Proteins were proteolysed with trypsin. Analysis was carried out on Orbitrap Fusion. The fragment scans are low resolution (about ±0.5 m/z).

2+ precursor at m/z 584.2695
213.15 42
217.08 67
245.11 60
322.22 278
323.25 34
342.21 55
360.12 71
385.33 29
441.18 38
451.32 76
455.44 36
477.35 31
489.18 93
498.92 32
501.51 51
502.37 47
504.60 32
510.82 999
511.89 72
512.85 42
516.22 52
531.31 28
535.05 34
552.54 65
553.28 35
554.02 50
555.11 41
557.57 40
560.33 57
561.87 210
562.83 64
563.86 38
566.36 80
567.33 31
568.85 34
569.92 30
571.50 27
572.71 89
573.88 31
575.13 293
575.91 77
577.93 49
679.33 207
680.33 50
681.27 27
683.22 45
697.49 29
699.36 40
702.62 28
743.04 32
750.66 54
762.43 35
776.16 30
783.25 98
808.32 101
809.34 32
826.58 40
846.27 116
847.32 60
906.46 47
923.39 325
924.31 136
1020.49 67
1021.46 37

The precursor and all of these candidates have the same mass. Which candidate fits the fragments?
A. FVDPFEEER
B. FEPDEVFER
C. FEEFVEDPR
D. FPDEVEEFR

Option D: FPDEVEEFR.

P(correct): 0.99
Assigned peaks:
y2 322.22
y3 451.32
y5 679.33
y6 808.32
y7 923.39
y8 1020.49
y8(2+) 510.82
b2 245.11
b3 360.12
b4 489.18
b7 846.27
y7-NH3 906.46
b3-H2O 342.21
b6-H2O 699.36
a2 217.08
precursor-H2O(2+) 575.13
y5 isotope 680.33
y6 isotope 809.34
b7 isotope 847.32
y7 isotope 924.31
y8 isotope 1021.46